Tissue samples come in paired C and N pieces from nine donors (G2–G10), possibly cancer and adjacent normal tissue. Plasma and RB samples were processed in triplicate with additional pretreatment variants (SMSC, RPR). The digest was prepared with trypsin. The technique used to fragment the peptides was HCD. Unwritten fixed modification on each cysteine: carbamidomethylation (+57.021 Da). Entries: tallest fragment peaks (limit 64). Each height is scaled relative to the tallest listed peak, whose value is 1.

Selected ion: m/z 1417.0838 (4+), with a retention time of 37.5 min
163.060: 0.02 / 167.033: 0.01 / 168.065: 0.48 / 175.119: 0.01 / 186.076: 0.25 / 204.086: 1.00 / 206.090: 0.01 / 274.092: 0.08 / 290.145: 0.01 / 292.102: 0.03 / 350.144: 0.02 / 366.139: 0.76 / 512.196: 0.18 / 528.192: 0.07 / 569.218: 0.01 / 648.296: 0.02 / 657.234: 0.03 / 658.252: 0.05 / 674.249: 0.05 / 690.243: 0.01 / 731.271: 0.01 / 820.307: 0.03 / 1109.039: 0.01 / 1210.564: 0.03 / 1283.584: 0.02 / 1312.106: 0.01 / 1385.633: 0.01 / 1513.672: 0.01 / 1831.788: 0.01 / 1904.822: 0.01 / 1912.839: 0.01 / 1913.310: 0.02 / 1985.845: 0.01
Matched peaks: -
Sequence: unknown
Precursor neutral mass: 5664.306 Da